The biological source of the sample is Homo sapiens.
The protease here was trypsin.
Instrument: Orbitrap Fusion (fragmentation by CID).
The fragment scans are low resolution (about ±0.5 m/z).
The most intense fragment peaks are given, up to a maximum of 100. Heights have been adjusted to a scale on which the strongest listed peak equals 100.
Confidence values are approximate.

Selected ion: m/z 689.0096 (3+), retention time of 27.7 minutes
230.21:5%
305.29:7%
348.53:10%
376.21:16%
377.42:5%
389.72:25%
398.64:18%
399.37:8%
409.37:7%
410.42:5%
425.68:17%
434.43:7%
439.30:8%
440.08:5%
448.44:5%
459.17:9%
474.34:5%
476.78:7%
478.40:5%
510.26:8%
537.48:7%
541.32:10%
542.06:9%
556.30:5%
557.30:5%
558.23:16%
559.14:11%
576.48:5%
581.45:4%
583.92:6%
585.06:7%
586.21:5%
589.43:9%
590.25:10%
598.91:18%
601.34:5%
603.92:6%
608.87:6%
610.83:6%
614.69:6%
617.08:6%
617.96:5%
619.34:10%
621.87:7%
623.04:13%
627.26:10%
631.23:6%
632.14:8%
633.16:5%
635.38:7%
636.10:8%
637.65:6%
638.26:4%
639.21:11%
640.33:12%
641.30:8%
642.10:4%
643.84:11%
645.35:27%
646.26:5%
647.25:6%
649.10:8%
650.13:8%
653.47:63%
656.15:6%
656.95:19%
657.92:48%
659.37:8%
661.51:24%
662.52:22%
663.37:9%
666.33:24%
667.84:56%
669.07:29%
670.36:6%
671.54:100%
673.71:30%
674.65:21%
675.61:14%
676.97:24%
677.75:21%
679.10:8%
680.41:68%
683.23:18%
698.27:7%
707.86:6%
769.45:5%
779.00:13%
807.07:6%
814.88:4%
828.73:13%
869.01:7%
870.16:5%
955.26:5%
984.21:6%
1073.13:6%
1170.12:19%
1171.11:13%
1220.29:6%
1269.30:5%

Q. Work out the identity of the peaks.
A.
mz,ion
409.37,y3
510.26,y4
639.21,y5
557.30,y9 2+
635.38,y11 2+
459.17,b3
558.23,b4
348.53,b5 2+
398.64,b6 2+
476.78,b8 2+
541.32,b9 2+
598.91,b10 2+
828.73,b14 2+
676.97,y12-H2O 2+
640.33,b11-H2O 2+
683.23,p-H2O 3+

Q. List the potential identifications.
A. (tmt)-AASVHTVGEDTEETPHR
Match probability: 99%
Other contenders: none close